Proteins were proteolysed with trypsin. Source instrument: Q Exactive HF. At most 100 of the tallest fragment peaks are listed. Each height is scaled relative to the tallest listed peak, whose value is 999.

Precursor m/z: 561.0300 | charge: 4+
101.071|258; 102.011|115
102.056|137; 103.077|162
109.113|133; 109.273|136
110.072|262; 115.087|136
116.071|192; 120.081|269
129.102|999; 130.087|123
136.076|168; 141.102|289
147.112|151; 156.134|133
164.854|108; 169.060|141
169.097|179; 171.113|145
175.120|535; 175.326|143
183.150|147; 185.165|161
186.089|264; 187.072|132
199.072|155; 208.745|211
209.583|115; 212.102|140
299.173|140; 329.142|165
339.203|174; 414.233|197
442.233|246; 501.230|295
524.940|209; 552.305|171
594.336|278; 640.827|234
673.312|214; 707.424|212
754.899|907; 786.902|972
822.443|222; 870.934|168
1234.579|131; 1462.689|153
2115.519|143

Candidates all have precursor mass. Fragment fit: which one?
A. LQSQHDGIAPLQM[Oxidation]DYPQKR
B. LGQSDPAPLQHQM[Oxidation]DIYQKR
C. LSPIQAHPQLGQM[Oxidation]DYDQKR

The peptide is LGQSDPAPLQHQM[Oxidation]DIYQKR (B). Number of matched b and y ions: 1 for A, 11 for B and 1 for C.

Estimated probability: 0.90
Ions assigned: 101.071 is imm. Q | 110.072 is imm. H | 136.076 is imm. Y | 171.113 is b2 | 175.120 is y1 | 299.173 is b3 | 339.203 is int PLQ | 501.230 is b5 | 524.940 is y12^3+ | 594.336 is y4 | 673.312 is y10-NH3^2+ | 707.424 is y5 | 754.899 is y12-CH4SO^2+ | 786.902 is y12^2+ | 822.443 is y6 | 870.934 is y14^2+ | 1234.579 is y9